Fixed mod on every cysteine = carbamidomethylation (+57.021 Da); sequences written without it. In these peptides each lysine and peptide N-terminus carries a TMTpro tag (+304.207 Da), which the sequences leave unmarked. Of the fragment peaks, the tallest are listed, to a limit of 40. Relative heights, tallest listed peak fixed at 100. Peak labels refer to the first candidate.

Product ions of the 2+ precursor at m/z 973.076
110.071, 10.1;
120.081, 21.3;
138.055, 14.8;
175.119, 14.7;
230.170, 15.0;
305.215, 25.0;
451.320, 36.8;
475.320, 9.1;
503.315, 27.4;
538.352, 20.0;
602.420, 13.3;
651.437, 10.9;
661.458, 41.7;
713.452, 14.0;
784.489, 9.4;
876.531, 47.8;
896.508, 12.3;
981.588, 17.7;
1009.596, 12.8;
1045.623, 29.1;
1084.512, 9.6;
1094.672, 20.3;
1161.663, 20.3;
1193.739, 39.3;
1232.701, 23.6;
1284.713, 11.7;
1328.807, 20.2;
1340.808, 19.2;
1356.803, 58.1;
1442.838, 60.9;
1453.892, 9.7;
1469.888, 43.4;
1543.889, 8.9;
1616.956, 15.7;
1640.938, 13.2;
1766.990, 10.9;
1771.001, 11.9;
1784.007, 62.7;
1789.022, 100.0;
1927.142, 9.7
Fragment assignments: 175.119 = y1 +R, 876.531 = y7, 1161.663 = y10 +GLD, 1232.701 = y11 +A, 1442.838 = y13 +PI, 1543.889 = y14 +T, 503.315 = b2 +PT, 713.452 = b4 +PI, 784.489 = b5 +A, 1284.713 = b10, 475.320 = a2, 120.081 = imm(F), 305.215 = whole tag
Match: PTPIAGLDNTILFLR (99%)
Modified residues: only the fixed ones | Theoretical neutral mass: 1944.1369 Da | Backbone bonds with an ion: 7 of 14 | Source protein: LIM and calponin homology domains 1 (Limch1, A0A8I5XVC5) | Position in protein: 73-87 | Taxon: Rattus norvegicus | Stretches of unproven order: P3-I4, G6-D8, N9-T10, I11-L14

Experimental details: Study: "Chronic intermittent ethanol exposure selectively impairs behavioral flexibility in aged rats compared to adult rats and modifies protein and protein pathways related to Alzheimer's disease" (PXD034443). The sample under study is from Rattus norvegicus. Recorded for this sample: material: hippocampus; time: aged (70 weeks old at start); tmt mix: ethanol gavage and water gavage rats; fraction: 15. Digestion of the proteins employed trypsin. What were the spectra measured on? Q Exactive HF.